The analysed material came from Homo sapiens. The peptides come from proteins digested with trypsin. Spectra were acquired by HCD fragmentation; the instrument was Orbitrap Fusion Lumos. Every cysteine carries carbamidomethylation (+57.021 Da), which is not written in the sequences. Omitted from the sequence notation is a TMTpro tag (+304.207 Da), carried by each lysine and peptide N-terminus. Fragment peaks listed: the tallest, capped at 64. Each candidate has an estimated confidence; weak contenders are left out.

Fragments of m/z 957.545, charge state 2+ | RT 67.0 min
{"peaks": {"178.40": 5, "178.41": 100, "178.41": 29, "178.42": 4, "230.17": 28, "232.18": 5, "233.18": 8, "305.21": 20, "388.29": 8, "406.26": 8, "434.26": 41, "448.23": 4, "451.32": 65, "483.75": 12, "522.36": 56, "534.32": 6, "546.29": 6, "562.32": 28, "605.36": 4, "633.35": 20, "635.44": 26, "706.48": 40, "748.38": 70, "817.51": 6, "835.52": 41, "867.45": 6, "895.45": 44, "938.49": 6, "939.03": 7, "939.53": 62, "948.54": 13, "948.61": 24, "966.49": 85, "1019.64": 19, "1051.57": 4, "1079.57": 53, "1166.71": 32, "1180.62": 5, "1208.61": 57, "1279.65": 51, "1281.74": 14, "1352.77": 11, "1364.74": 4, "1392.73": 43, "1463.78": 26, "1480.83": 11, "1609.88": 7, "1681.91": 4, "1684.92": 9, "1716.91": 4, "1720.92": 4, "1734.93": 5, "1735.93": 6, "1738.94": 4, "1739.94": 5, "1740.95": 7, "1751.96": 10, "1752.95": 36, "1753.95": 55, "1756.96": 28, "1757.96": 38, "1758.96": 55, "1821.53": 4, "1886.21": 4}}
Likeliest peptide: EQADFAIEALAK - 60%; alternatively EQADFALEALAK - 40%
Precursor neutral mass: 1913.075 Da
Peak identities (top candidate): whole tag 305.21; a1 406.26; b1 434.26; y1 451.32; y2 522.36; a2 534.32; b2 562.32; a3 605.36; b3 633.35; y3 635.44; y4 706.48; b4 748.38; y5-18 817.51; y5 835.52; a5 867.45; b5 895.45; a6 938.49; precursor-18^2+ 948.54; y6 948.61; b6 966.49; y7 1019.64; a7 1051.57; b7 1079.57; y8 1166.71; a8 1180.62; b8 1208.61; b9 1279.65; y9 1281.74; y10 1352.77; a10 1364.74; b10 1392.73; b11 1463.78; y11 1480.83